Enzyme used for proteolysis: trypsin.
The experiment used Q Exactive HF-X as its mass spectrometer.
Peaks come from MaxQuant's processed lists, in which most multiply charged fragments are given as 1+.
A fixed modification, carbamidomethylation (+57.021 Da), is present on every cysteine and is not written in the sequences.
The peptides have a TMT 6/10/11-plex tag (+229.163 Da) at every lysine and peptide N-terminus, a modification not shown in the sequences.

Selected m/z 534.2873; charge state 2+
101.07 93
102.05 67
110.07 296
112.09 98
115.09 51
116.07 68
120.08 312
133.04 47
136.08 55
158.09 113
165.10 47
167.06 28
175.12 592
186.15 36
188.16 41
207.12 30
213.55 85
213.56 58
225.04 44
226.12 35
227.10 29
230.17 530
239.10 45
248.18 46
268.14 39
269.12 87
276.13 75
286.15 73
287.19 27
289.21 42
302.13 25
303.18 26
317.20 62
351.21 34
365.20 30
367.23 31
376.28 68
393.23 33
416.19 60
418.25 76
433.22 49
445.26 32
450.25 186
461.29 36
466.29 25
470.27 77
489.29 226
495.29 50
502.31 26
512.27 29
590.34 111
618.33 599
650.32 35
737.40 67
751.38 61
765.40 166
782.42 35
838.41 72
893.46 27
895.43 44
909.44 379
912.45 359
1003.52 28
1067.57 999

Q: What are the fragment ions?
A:
y1: 175.12
y2: 303.18
y3: 450.25
y5: 650.32
y6: 751.38
b1: 317.20
b2: 418.25
b3: 489.29
b4: 618.33
b5: 765.40
b6: 893.46
y1-NH3: 158.09
y2-NH3: 286.15
y3-NH3: 433.22
a1: 289.21
a3: 461.29
a4: 590.34
a5: 737.40
precursor: 1067.57
int(TAE): 302.13
Imm-Q: 101.07
Imm-E: 102.05
Imm-R-NH3: 112.09
Imm-F: 120.08
cleaved tag: 230.17

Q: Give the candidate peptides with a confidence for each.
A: STAEFQR
Conf.: 98%